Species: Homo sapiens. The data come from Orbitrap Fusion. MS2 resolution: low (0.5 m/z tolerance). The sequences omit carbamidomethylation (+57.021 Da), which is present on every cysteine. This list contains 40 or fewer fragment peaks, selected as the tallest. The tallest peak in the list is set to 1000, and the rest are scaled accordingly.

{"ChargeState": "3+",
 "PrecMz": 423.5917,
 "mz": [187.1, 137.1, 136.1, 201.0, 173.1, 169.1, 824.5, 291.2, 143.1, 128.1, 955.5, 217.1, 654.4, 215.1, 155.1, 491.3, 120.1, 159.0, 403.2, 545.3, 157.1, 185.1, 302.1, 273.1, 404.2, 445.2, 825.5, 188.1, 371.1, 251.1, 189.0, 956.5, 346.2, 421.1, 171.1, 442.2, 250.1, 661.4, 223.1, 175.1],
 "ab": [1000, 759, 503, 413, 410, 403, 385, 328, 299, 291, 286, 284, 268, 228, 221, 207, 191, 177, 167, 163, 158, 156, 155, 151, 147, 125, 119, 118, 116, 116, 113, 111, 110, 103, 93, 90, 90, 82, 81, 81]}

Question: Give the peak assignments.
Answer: 155.1 [y1], 291.2 [y2], 491.3 [y4], 654.4 [y5], 824.5 [y7], 955.5 [y8], 201.0 [b2], 445.2 [b4], 137.1 [y1-H2O], 273.1 [y2-H2O], 173.1 [a2], 136.1 [Y immonium], 825.5 [y7 M+1], 956.5 [y8 M+1]

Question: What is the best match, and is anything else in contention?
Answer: VTIMGIYSIK[Label:13C(6)15N(2)]K[Label:13C(6)15N(2)] (0.99)